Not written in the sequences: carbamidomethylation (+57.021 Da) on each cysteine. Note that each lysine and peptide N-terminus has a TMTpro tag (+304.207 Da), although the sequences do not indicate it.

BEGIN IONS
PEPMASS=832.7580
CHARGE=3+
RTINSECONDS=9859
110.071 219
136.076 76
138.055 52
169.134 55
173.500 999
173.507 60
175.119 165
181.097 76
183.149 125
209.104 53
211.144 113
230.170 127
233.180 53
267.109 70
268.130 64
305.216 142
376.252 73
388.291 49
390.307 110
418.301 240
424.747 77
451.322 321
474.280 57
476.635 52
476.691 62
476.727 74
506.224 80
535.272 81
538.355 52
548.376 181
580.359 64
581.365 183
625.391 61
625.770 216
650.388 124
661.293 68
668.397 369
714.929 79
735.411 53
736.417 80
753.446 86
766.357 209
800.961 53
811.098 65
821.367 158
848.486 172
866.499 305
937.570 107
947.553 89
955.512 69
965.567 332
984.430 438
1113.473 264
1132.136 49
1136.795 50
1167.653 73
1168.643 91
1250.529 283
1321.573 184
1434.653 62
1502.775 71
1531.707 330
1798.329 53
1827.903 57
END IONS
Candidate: LYSPTVPLAHEYSVESEDR (confident)
Monoisotopic mass: 2495.2505 Da; Mass error: +0.7 ppm; Backbone bonds with an ion: 13 of 18; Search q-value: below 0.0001; Protein match: Ribosomal oxygenase 2 (Riox2, Q8CD15); Protein positions: 198-216; Protein's organism: Mus musculus; Observed mass: 2495.252 Da; Order not fixed by the main ion series: P4-T5, S13-E15, S16-D18
Peak assignments: {"y1+": 175.12, "y4+": 506.22, "y7+": 821.37, "y8+": 984.43, "y9+": 1113.47, "y10+": 1250.53, "y10++": 625.77, "y11+": 1321.57, "y11++": 661.29, "y12+": 1434.65, "y13+": 1531.71, "y13++": 766.36, "b1+": 418.30, "b2+": 581.37, "b3+": 668.40, "b5+": 866.50, "b6+": 965.57, "b3-H2O+": 650.39, "b5-H2O+": 848.49, "b6-H2O+": 947.55, "a1+": 390.31, "a6+": 937.57, "internal PL-CO": 183.15, "internal AH": 209.10, "internal PL": 211.14, "internal HE": 267.11, "immonium H": 110.07, "immonium Y": 136.08, "cleaved tag": 305.22}

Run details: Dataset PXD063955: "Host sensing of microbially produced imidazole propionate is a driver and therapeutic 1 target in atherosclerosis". Sample source (organism): Mus musculus. Proteins were subjected to digestion with trypsin. Fragmentation by HCD; spectra measured on Orbitrap Fusion.